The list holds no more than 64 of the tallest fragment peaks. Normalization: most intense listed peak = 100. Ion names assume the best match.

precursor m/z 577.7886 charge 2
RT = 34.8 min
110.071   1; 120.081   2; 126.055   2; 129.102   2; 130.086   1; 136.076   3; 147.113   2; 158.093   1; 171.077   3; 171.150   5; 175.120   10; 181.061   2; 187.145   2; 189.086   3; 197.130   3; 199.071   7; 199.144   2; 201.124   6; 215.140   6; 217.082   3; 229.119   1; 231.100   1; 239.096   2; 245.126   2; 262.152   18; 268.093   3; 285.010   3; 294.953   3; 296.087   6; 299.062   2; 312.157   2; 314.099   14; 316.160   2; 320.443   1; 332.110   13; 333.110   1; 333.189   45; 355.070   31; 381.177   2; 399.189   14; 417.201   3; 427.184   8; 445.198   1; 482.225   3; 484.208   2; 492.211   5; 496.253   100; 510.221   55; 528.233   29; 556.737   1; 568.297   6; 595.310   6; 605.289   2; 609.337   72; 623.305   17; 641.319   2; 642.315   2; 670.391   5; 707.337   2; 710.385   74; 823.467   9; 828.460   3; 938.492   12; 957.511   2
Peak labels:
| m/z | ion |
|---|---|
| 175.120 | y(1) |
| 262.152 | y(2) |
| 333.189 | y(3) |
| 496.253 | y(4) |
| 609.337 | y(5) |
| 710.385 | y(6) |
| 823.467 | y(7) |
| 938.492 | y(8) |
| 217.082 | b(2) |
| 332.110 | b(3) |
| 445.198 | b(4) |
| 158.093 | y(1)-NH3 |
| 245.126 | y(2)-NH3 |
| 316.160 | y(3)-NH3 |
| 199.071 | b(2)-H2O |
| 314.099 | b(3)-H2O |
| 427.184 | b(4)-H2O |
| 528.233 | b(5)-H2O |
| 641.319 | b(6)-H2O |
| 189.086 | a(2) |
| 417.201 | a(4) |
| 187.145 | internal LT-CO |
| 197.130 | internal LT-H2O |
| 201.124 | internal DL-CO |
| 215.140 | internal LT |
| 229.119 | internal DL |
| 136.076 | immonium Y |
Putative peptide: Q(deam)SDLTLYASR
Estimated probability: 0.99
Competing matches: none found
Modifications: deamidation on Q1 | Calculated monoisotopic mass: 1153.5615 Da | Mass error: +1.0 ppm | Share of listed intensity explained: 68% | Backbone bonds with an ion: 8 of 9 | Measured neutral mass: 1153.563 Da

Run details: Species sampled: Homo sapiens. Peptides were produced with trypsin as the protease. Fragmented using HCD.